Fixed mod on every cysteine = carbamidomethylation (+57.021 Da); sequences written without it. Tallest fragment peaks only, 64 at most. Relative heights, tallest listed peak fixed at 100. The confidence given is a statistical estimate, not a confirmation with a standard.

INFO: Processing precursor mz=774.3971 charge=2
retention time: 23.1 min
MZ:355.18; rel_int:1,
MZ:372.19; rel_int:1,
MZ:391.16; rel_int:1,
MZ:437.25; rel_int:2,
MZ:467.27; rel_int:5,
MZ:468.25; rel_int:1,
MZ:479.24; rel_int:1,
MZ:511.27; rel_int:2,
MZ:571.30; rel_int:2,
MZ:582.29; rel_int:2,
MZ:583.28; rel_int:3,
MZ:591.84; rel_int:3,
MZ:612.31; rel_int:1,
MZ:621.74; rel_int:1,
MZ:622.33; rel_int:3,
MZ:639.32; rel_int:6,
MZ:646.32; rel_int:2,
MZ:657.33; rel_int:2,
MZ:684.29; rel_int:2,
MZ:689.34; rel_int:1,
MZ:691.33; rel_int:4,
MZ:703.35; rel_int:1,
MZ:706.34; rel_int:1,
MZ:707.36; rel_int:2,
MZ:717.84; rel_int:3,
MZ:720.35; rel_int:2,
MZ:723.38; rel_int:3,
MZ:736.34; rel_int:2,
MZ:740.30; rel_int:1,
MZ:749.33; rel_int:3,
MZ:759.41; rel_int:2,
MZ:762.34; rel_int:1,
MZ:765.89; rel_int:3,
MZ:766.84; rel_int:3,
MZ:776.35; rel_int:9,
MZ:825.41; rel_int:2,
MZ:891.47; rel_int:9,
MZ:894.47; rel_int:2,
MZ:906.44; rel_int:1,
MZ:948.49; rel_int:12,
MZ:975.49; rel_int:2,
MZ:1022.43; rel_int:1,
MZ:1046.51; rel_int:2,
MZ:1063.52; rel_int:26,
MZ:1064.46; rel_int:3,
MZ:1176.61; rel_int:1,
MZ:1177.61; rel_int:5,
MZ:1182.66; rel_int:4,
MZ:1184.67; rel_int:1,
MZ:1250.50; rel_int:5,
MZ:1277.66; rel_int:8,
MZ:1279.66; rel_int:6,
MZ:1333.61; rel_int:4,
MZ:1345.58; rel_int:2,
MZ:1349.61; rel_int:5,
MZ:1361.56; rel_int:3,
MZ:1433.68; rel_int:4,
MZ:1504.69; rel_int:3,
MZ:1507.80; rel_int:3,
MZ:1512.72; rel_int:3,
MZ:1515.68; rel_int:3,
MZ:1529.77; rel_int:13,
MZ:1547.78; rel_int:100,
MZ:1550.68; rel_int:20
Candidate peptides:
1. NGVTLN(+0.98)GPATANYVR | very high
Modifications: deamidation on N6; Molecular formula: C66H106N20O23; Calculated monoisotopic mass: 1546.7740 Da; Share of listed intensity explained: 57%; Neutral mass: 1546.780 Da; Order not shown by the fragments: N1-V3, P8-A9, A11-N12, Y13-R15
Fragment ions: 1547.78 (p), 1063.52 (y10), 948.49 (y9), 891.47 (y8), 1277.66 (y12), 639.32 (y12++), 467.27 (b5-H2O), 765.89 (p-NH3++), 583.28 (b6-NH3), 723.38 (y6), 622.33 (y5), 825.41 (b9), 657.33 (b7), 437.25 (y3), 582.29 (b6-H2O), 1046.51 (y10-NH3), 1176.61 (y11), 372.19 (b4), 468.25 (b5-NH3)

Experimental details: Origin (species): Phytophthora nicotianae. Sample details: material: zoospore flagella membrane fraction; time: zoospore stage; medium: V8 liquid medium, then 2% water agar for 7 days, zoospores released in water; extract: membrane-enriched (Mem-PER), SDS-PAGE gel band in-gel tryptic digest. Proteolysis: trypsin. Instrument of acquisition: timsTOF Pro.